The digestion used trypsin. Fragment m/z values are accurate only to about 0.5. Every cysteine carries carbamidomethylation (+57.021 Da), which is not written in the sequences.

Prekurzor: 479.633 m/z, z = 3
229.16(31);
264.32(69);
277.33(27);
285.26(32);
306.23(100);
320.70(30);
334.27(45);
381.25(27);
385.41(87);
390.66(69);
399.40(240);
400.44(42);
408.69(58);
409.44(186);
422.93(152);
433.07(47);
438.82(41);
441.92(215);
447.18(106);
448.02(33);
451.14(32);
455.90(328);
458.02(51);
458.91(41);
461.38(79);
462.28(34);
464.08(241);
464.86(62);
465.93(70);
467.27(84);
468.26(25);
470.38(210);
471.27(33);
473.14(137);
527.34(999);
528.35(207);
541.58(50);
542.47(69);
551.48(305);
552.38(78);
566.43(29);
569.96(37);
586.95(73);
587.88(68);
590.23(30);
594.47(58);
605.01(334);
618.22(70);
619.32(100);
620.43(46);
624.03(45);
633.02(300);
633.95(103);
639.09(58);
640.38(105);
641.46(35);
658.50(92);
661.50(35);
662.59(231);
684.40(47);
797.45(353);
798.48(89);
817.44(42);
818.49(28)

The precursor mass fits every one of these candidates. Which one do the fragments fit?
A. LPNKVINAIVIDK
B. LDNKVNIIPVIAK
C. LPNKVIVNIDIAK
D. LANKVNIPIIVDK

The answer is B. The matched b and y ions number 5 for A, 14 for B, 2 for C and 9 for D.

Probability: 99%
Marked peaks:
527.34,y(5)
797.45,b(7)
605.01,y(11)++
455.90,b(8)++
399.40,b(7)++
662.59,y(12)++
528.35,y(5) 13C
640.38,y(6)
798.48,b(7) 13C
684.40,b(6)
641.46,y(6) 13C
229.16,b(2)
320.70,y(6)++